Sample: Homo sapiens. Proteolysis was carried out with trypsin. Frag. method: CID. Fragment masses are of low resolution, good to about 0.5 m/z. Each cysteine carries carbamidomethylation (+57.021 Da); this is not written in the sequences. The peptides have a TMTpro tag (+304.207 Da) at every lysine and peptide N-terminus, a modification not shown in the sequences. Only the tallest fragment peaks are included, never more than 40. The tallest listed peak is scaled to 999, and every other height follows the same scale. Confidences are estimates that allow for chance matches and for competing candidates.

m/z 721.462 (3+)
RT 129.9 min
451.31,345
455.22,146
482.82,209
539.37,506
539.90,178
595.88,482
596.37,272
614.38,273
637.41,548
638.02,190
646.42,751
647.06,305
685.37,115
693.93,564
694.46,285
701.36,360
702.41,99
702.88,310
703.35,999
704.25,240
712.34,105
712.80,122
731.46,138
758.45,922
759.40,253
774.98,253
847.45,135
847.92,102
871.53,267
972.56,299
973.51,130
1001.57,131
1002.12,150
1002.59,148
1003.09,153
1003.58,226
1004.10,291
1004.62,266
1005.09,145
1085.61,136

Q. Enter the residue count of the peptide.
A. 11 residues long.

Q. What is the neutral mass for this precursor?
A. 2161.364 Da; that is (m/z − 1.00728) times 3.

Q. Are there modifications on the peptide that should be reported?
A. Nope.

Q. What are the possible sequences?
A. KNILLTIGSYK (99%)

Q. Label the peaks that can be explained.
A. 451.31: y1+, 614.38: y2+, 701.36: y3+, 758.45: y4+, 871.53: y5+, 972.56: y6+, 1085.61: y7+, 482.82: b3++, 539.37: b4++, 595.88: b5++, 646.42: b6++, 703.35: b7++, 731.46: b8++, 774.98: b9++, 637.41: b6-H2O++, 693.93: b7-H2O++, 702.41: y3+ 13C, 759.40: y4+ 13C, 973.51: y6+ 13C

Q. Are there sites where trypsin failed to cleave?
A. No cut occurred after K1, so the count is 1.

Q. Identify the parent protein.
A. Multifunctional protein CAD (CAD, P27708), residues 1313 to 1323.

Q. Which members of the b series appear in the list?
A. b3, b4, b5, b6, b7, b8 and b9.